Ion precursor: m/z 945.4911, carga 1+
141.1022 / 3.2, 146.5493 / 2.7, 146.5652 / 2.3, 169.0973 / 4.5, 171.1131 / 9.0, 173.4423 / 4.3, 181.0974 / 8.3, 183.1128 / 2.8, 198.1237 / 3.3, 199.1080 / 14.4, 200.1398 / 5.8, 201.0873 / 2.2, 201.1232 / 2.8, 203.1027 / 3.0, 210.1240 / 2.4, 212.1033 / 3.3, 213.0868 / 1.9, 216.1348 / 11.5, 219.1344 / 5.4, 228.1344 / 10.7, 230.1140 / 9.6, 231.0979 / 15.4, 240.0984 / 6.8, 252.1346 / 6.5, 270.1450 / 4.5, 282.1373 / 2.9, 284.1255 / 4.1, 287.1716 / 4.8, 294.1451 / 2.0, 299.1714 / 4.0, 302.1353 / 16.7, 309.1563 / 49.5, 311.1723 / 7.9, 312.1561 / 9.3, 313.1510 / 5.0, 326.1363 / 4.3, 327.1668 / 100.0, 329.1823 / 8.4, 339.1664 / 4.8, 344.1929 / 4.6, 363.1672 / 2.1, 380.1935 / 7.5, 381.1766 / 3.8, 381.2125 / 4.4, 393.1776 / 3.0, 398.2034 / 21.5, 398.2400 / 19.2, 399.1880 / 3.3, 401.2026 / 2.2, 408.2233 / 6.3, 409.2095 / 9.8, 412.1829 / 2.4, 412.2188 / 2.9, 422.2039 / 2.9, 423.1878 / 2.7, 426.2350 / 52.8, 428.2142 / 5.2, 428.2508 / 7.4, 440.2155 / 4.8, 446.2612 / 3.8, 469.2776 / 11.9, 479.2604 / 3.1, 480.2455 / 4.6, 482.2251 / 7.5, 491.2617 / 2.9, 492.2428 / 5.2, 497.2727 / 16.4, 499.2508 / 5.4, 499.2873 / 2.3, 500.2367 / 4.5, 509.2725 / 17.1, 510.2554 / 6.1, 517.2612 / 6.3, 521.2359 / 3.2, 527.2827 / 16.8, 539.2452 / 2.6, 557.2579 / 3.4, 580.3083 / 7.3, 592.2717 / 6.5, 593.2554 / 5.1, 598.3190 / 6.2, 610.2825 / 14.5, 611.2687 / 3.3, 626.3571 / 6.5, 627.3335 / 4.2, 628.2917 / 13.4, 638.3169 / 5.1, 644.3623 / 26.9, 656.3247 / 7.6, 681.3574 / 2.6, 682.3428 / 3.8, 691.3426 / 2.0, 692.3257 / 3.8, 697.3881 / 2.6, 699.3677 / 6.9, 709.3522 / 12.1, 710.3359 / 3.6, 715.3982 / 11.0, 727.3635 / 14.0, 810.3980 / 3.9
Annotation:
201.1232: y2-H2O
203.1027: a2
219.1344: y2
231.0979: b2
252.1346: int. APT-H2O
270.1450: int. APT
302.1353: b3
309.1563: int. PTQ-H2O
311.1723: int. TQV-H2O
327.1668: int. PTQ
329.1823: int. TQV
381.1766: b4-H2O
398.2034: int. APTQ
399.1880: b4
426.2350: int. PTQV
428.2508: y4-H2O
446.2612: y4
482.2251: b5-H2O
500.2367: b5
527.2827: int. PTQVT
610.2825: b6-H2O
611.2687: b6-NH3
626.3571: y6-H2O
627.3335: y6-NH3
628.2917: b6
644.3623: y6
697.3881: y7-H2O
699.3677: a7
709.3522: b7-H2O
710.3359: b7-NH3
715.3982: y7
727.3635: b7
810.3980: b8-H2O
Best candidate: TEAPTQVTV
Match probability: 99%
Chemical formula: C40H68N10O16
Cleavages seen: 6 of 8
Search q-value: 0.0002
Source protein: Dual specificity tyrosine-phosphorylation-regulated kinase 1A (DYRK1A, Q13627)
Position in protein: 571-579
Protein's organism: Homo sapiens
Order not shown by the fragments: T1-E2, T8-V9

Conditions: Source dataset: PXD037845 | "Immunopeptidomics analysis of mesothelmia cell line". Sample: Homo sapiens. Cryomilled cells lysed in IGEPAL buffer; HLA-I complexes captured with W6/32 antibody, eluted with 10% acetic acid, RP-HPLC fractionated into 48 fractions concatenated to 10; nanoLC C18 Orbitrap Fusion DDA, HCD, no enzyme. These are peptides measured without any protease digest. Instrument for these spectra: Orbitrap Fusion.